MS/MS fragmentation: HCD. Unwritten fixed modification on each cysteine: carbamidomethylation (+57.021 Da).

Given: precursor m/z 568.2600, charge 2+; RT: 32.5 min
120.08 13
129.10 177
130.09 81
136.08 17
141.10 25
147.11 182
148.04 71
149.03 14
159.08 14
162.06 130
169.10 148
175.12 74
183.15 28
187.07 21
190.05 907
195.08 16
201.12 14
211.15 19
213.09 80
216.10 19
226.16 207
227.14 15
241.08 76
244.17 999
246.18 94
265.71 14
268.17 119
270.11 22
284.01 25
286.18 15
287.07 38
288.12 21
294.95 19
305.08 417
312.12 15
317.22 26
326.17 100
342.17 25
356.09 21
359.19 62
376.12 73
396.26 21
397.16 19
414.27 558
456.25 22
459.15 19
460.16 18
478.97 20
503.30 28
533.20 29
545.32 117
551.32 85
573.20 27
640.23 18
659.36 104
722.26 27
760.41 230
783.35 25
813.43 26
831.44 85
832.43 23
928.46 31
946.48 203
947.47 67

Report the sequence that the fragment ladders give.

The precursor m/z of 568.2600 at charge 2+ translates to a neutral mass of 1134.505 Da.

y ions read from the C-terminal end; the starting point is water plus a proton (19.018):
y1 147.11: +128.09 = K
y2 246.18: +99.07 = V
y3 317.22: +71.04 = A
y4 414.27: +97.05 = P
y5 545.32: +131.05 = M
y6 659.36: +114.04 = N
y7 760.41: +101.05 = T
y8 831.44: +71.03 = A
y9 946.48: +115.04 = D
Difference between MH+ and the last y ion: 189.03 = M(+15.99) with the terminal +42.01

b-ion series, N-terminus onward, starting at 1.007 (a proton):
b1 190.05: +189.04 = M(+15.99) with the terminal +42.01
b2 305.08: +115.03 = D
b3 376.12: +71.04 = A

This spectrum was matched to [Acetyl]-M[Oxidation]DATNMPAVK, which has a computed mass of 1134.505 Da.

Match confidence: high
Labelled peaks:
129.10 y(1)-H2O+
130.09 y(1)-NH3+
141.10 int(PA-CO)
147.11 y(1)+
159.08 int(DA-CO)
162.06 a(1)+
169.10 int(PA)
187.07 int(DA)
190.05 b(1)+
216.10 int(TN)
241.08 b(2)-CH4SO+
246.18 y(2)+
268.17 int(PAV)
270.11 int(DAT-H2O)
287.07 b(2)-H2O+
288.12 int(DAT)
305.08 b(2)+
312.12 b(3)-CH4SO+
317.22 y(3)+
376.12 b(3)+
396.26 y(4)-H2O+
414.27 y(4)+
459.15 b(4)-H2O+
545.32 y(5)+
573.20 b(5)-H2O+
659.36 y(6)+
760.41 y(7)+
813.43 y(8)-H2O+
831.44 y(8)+
928.46 y(9)-H2O+
946.48 y(9)+